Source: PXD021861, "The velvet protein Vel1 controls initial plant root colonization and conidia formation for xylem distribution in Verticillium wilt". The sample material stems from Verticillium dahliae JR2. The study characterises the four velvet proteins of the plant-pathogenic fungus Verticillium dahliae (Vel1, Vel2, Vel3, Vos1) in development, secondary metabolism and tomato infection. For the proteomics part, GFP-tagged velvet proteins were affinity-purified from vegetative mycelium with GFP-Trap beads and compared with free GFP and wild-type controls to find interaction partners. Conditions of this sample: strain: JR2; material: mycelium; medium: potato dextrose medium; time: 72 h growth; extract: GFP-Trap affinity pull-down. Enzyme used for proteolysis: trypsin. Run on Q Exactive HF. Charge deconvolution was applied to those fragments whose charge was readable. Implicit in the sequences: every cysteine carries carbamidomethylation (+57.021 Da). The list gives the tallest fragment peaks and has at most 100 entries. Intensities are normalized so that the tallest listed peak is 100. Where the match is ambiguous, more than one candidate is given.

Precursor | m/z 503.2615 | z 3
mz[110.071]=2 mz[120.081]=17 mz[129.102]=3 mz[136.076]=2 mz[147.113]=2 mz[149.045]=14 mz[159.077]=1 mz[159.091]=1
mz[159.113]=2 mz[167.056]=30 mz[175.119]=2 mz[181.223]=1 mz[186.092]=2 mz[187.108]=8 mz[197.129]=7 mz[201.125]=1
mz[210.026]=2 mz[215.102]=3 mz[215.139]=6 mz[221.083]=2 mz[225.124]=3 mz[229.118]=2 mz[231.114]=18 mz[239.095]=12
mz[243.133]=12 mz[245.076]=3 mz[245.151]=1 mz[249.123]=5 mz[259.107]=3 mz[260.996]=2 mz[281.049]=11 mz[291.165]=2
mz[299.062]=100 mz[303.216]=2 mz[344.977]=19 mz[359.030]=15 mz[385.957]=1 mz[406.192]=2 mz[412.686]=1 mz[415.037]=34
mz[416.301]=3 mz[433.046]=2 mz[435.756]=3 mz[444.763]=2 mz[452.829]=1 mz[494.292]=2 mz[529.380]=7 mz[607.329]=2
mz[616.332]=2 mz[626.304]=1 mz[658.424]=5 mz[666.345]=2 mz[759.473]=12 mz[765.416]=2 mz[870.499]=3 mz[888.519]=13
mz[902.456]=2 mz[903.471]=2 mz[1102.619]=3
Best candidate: EFEDVETEIIRK
Estimated confidence: 99%
Monoisotopic mass: 1506.7566 Da | Mass error: +4.0 ppm | Intensity explained: 20% | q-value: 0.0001 | Protein's organism: Verticillium dahliae | Precursor neutral mass: 1506.763 Da | Order taken from the database: E1-F2
Assignments: 120.081 = imm. F, 888.519 = y7, 759.473 = y6, 529.380 = y4, 658.424 = y5, 249.123 = a2, 1102.619 = y9, 129.102 = y1-H2O, 870.499 = y7-H2O, 435.756 = y7-H2O 2+, 259.107 = b2-H2O, 416.301 = y3, 147.113 = y1, 616.332 = y10 2+, 303.216 = y2, 607.329 = y10-H2O 2+, 444.763 = y7 2+, 494.292 = y8 2+